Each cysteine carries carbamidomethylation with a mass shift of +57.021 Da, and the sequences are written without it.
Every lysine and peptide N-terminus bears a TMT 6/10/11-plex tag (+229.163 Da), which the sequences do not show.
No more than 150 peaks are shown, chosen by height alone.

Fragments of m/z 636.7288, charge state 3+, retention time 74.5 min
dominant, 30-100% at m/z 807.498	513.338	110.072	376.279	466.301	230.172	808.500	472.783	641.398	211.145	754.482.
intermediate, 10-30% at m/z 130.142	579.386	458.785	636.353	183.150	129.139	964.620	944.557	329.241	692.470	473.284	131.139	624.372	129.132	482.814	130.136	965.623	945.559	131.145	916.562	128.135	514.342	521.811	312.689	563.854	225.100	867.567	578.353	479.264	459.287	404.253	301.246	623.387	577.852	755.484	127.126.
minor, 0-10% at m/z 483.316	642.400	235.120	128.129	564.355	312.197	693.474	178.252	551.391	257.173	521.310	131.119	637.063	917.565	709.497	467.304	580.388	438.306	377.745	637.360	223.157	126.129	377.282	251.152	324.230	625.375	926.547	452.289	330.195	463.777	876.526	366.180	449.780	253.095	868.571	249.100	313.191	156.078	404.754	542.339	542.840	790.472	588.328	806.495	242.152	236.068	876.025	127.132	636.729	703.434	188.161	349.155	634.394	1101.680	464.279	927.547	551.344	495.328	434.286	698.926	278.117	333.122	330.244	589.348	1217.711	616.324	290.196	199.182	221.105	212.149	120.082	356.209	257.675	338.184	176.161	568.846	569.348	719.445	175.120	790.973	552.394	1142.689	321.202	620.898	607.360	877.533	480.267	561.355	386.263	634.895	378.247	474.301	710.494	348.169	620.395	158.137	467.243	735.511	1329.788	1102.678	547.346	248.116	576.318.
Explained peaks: {"376.279": "y1 +K", "513.338": "y2 +H", "257.173": "y2++", "641.398": "y3 +Q", "321.202": "y3++", "754.482": "y4 +I", "377.745": "y4++", "867.567": "y5 +L", "434.286": "y5++", "964.620": "y6 +P", "482.814": "y6++", "1101.680": "y7 +H", "551.344": "y7++", "1329.788": "y9 +LD", "790.472": "y11++ +HI", "329.241": "b1 +V", "466.301": "b2 +H", "579.386": "b3 +I", "290.196": "b3++", "692.470": "b4 +L", "807.498": "b5 +D", "404.253": "b5++", "944.557": "b6 +H", "472.783": "b6++", "521.310": "b7++ +P", "577.852": "b8++ +L", "634.394": "b9++ +I", "495.328": "y2-H2O", "623.387": "y3-H2O", "624.372": "y3-NH3", "312.689": "y3-NH3++", "474.301": "y6-NH3++", "926.547": "b6-H2O", "463.777": "b6-H2O++", "568.846": "b8-H2O++", "301.246": "a1", "438.306": "a2", "551.391": "a3", "916.562": "a6", "636.729": "prec+++", "183.150": "internal-PL-CO", "211.145": "internal-PL", "223.157": "internal-HI-CO", "225.100": "internal-DH-CO", "235.120": "internal-HP", "242.152": "internal-IQ", "251.152": "internal-HI", "253.095": "internal-DH", "324.230": "internal-PLI", "366.180": "internal-LDH", "452.289": "internal-PLIQ", "479.264": "internal-HILD", "589.348": "internal-PLIQH", "110.072": "immonium H", "230.172": "intact tag", "126.129": "reporter", "127.126": "reporter", "127.132": "reporter", "128.129": "reporter", "128.135": "reporter", "129.132": "reporter", "129.139": "reporter", "130.136": "reporter", "130.142": "reporter", "131.139": "reporter", "131.145": "reporter", "212.149": "internal-PL isotope", "257.675": "y2++ isotope", "313.191": "y3-NH3++ isotope", "330.244": "b1 isotope", "377.282": "y1 isotope", "378.247": "y4++ isotope", "404.754": "b5++ isotope", "464.279": "b6-H2O++ isotope", "467.304": "b2 isotope", "473.284": "b6++ isotope", "480.267": "internal-HILD isotope", "483.316": "y6++ isotope", "514.342": "y2 isotope", "552.394": "a3 isotope", "569.348": "b8-H2O++ isotope", "578.353": "b8++ isotope", "580.388": "b3 isotope", "625.375": "y3-NH3 isotope", "634.895": "b9++ isotope", "642.400": "y3 isotope", "693.474": "b4 isotope", "755.484": "y4 isotope", "790.973": "y11++ isotope", "808.500": "b5 isotope", "868.571": "y5 isotope", "917.565": "a6 isotope", "927.547": "b6-H2O isotope", "945.559": "b6 isotope", "965.623": "y6 isotope", "1102.678": "y7 isotope"}
Proposed peptides:
* VHILDHPLIQHK, 0.99
Molecular formula: C83[13C]8H148N22[15N]2O20 | Theoretical neutral mass: 1907.1511 Da | Explained intensity: 83% | Backbone bonds with an ion: 11 of 11 | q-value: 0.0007 | Protein's organism: Desulfitobacterium hafniense | Neutral mass: 1907.165 Da | Residues the ladder does not order: none

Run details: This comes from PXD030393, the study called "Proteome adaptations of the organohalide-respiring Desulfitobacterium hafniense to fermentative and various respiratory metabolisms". Sample species: Desulfitobacterium hafniense DCB-2. The enzyme used for digestion was trypsin. Spectra were acquired by HCD fragmentation; the instrument was Orbitrap Fusion Lumos.